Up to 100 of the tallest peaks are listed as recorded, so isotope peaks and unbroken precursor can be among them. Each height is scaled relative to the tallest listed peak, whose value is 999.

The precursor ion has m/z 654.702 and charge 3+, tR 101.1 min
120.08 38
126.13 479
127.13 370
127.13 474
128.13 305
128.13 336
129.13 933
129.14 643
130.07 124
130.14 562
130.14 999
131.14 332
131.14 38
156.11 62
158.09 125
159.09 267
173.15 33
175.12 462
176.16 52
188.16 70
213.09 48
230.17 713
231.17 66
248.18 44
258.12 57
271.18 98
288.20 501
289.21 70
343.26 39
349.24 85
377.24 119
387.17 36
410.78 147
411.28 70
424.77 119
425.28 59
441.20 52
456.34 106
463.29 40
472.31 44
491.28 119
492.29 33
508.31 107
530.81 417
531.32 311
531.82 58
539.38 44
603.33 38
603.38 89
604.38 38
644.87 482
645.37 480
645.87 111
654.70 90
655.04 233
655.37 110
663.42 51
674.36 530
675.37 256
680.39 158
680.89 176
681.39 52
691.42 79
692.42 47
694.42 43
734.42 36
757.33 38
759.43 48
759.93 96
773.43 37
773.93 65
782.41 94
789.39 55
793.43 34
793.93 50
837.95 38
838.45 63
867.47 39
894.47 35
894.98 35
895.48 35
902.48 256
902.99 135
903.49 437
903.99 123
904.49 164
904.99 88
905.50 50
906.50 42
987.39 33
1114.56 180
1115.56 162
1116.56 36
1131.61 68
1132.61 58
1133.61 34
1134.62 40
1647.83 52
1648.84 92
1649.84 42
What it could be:
* [TMT6plex]-FNK[TMT6plex]PDIDAWELR, very strong, 99%
Modified residues: a TMT 6/10/11-plex tag on the N-terminus and a TMT 6/10/11-plex tag on K3
Formula: C85[13C]8H142N20[15N]2O24
Calculated mass: 1961.0776 Da
Cleavages seen: 10 of 11
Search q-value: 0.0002
Protein's organism: Mus musculus
Specificity: one end was not made by the enzyme
Assignments: imm(F) 120.08 | tag reporter 126.13 | tag reporter 127.13 | tag reporter 127.13 | tag reporter 128.13 | tag reporter 128.13 | tag reporter 129.13 | tag reporter 129.14 | tag reporter 130.14 | tag reporter 130.14 | tag reporter 131.14 | tag reporter 131.14 | y1-NH3+ 158.09 | imm(W) 159.09 | y1+ 175.12 | int PD 213.09 | intact tag 230.17 | intact tag M+1 231.17 | int AW 258.12 | y2-NH3+ 271.18 | y2+ 288.20 | y2+ M+1 289.21 | a1+ 349.24 | b1+ 377.24 | int AWE 387.17 | b3++ 424.77 | b3++ M+1 425.28 | int PDID 441.20 | a2+ 463.29 | int NK[TMT6plex] 472.31 | b2+ 491.28 | b2+ M+1 492.29 | b5++ 530.81 | b5++ M+1 531.32 | b5++ M+2 531.82 | y4+ 603.33 | b7++ 644.87 | b7++ M+1 645.37 | b7++ M+2 645.87 | p+++ 654.70 | y5+ 674.36 | y5+ M+1 675.37 | b8++ 680.39 | b8++ M+1 680.89 | b8++ M+2 681.39 | b9++ 773.43 | b9++ M+1 773.93 | y6+ 789.39 | y11++ 793.43 | y11++ M+1 793.93 | b10++ 837.95 | b10++ M+1 838.45 | y7+ 902.48 | y9+ 1114.56 | y9+ M+1 1115.56 | y9+ M+2 1116.56

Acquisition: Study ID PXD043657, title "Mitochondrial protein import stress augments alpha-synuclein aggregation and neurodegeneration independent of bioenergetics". Origin (species): Mus musculus. Experimental condition: material: spinal cord, Triton X-100 insoluble fraction; extract: 0.5% Triton X-100 insoluble fraction. Protease used: trypsin. Data acquired on Orbitrap Fusion Lumos.